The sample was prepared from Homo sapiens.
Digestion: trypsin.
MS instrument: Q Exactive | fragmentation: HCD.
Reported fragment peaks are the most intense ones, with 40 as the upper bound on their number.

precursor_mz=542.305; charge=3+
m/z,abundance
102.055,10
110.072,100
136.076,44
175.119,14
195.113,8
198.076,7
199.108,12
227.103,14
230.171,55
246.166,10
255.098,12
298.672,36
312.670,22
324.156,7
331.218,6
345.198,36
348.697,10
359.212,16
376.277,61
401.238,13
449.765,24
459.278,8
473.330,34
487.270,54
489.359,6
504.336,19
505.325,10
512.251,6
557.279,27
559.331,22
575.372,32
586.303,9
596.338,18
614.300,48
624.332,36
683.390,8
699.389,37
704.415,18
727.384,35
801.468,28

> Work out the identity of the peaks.
mz,ion
102.055,immonium E
230.171,tag ion
324.156,int(PPE)
345.198,b1
376.277,y1
401.238,y5++
449.765,y6++
504.336,y2
557.279,b3
575.372,y3
586.303,a4
614.300,b4
699.389,a5
704.415,y4
727.384,b5
801.468,y5

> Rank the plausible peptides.
[TMT6plex]-DPN[Deamidated]GLPPEAQK[TMT6plex] - confident, 98%

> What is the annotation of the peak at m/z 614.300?
The peak at m/z 614.300 is b4: the first 4 residues (DPNG), charge 1+.